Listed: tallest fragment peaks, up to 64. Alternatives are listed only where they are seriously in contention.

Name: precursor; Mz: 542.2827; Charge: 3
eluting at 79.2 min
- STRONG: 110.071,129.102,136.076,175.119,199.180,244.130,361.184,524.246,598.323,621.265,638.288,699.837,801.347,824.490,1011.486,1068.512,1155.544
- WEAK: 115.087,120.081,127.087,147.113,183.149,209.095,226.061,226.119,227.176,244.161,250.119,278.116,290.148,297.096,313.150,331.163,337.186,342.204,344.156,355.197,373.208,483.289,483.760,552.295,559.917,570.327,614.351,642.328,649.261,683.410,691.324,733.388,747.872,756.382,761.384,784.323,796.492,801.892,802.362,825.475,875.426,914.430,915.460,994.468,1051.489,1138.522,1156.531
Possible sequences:
1. IIDKSGPLYNYADR, 99%
PTMs: none
Formula: C73H113N19O23
Error: +0.4 ppm
Explained intensity: 70%
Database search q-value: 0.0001
Protein's organism: Saccharomyces cerevisiae
Neutral mass: 1623.826 Da
Assignments:
* 175.119 = y1
* 290.148 = y2
* 361.184 = y3
* 524.246 = y4
* 638.288 = y5
* 801.347 = y6
* 914.430 = y7
* 1011.486 = y8
* 1068.512 = y9
* 1155.544 = y10
* 642.328 = y11++
* 699.837 = y12++
* 756.382 = y13++
* 227.176 = b2
* 342.204 = b3
* 614.351 = b6
* 824.490 = b8
* 344.156 = y3-NH3
* 621.265 = y5-NH3
* 784.323 = y6-NH3
* 994.468 = y8-NH3
* 1051.489 = y9-NH3
* 1138.522 = y10-NH3
* 691.324 = y12-NH3++
* 747.872 = y13-NH3++
* 199.180 = a2
* 796.492 = a8
* 244.130 = int DK
* 250.119 = int YN-CO
* 278.116 = int YN
* 313.150 = int DKS-H2O
* 331.163 = int DKS
* 355.197 = int SGPL
* 136.076 = imm Y

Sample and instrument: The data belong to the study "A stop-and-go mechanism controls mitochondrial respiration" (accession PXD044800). Taxon: Saccharomyces cerevisiae. Sample conditions: material: mitochondria. Proteins were proteolysed with trypsin. The mass spectrometer used for acquisition was Orbitrap Exploris 480.